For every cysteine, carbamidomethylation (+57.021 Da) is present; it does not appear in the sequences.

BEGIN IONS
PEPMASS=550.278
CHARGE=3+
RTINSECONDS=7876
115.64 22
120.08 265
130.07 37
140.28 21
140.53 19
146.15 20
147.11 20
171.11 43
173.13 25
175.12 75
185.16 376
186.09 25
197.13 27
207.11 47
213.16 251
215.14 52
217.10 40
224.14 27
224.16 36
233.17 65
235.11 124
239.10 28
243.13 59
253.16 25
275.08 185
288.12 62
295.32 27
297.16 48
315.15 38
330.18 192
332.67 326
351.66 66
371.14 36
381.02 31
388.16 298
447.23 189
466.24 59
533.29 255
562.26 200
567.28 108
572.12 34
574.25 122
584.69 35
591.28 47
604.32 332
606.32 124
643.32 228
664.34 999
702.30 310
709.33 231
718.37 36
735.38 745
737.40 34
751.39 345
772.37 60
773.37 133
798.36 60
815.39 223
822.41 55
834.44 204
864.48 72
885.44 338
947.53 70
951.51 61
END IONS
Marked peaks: 171.11 internal-VA | 175.12 y1 | 185.16 internal-LV-CO | 213.16 internal-LV | 275.08 b2 | 315.15 internal-WQ | 332.67 y5^2+ | 371.14 b3-NH3 | 388.16 b3 | 466.24 y3 | 567.28 y4 | 574.25 b4 | 664.34 y5 | 702.30 b5 | 735.38 y6 | 798.36 b6-NH3 | 815.39 b6 | 834.44 y7 | 947.53 y8
Candidates, best first:
  NCIWQLVAPTQYR	0.99
Chemical formula: C74H113N21O20S | Backbone bonds with an ion: 10 of 12 | Species: Homo sapiens | Neutral mass: 1647.812 Da | Order taken from the database: N1-C2, Q11-Y12
Likely interfering peptide: ELSEALGQIFDSQRG (3+), giving 243.13 b2 | 447.23 y4 | 562.26 y5 | 709.33 y6 | 822.41 y7

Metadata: The biological source of the sample is Homo sapiens. Sample details: strain: OVCAR3; material: exosomes from cell culture; health: epithelial ovarian cancer; method: Q Exactive LC-MS/MS. The proteins underwent trypsin digestion. The fragments were produced by HCD.